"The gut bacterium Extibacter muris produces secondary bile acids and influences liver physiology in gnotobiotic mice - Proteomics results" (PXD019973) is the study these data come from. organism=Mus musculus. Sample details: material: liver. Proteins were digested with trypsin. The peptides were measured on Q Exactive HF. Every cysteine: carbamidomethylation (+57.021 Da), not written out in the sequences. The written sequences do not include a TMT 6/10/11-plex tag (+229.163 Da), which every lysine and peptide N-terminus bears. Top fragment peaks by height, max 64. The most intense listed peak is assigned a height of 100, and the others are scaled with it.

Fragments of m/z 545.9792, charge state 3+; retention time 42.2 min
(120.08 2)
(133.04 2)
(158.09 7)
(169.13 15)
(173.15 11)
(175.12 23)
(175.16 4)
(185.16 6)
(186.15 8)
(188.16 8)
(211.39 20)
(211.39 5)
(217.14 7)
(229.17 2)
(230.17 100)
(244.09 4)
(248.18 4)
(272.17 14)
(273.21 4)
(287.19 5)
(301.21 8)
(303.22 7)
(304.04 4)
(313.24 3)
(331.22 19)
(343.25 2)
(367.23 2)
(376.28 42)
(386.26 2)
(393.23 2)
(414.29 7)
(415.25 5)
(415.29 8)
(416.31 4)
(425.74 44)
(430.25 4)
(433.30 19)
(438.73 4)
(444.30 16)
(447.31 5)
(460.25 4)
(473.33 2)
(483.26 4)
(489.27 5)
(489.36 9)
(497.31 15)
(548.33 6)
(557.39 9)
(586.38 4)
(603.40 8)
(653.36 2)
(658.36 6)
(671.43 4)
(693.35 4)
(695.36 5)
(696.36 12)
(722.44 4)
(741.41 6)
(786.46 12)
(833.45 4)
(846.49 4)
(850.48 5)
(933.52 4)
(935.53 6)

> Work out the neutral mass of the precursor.
By the relation M = (m/z − 1.00728) × 3, M is 1634.916 Da.

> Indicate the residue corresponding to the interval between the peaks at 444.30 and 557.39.
The spacing comes out at 113.09. That corresponds to leucine or isoleucine (L/I), residue mass 113.08.

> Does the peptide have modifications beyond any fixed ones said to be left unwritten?
Yes, deamidation on N5.

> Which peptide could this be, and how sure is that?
{"TILNN(+0.98)GKTCR": "99%"}

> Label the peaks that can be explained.
Imm-C(cam) (133.04) | y1-NH3 (158.09) | y1 (175.12) | tag ion (230.17) | a1 (303.22) | b1 (331.22) | a2 (416.31) | y5 2+ (425.74) | b2 (444.30) | y6 2+ (483.26) | b3 (557.39) | y9 2+ (653.36) | b4 (671.43) | b5 (786.46) | y5-NH3 (833.45) | y5 (850.48)

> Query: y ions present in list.
y1, y5, y6 and y9.

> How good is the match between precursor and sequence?
The calculated m/z equals 545.9799; accordingly, the error equals -1.3 ppm.

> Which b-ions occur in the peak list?
b1, b2, b3, b4 and b5.

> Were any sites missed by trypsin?
1 (after K7).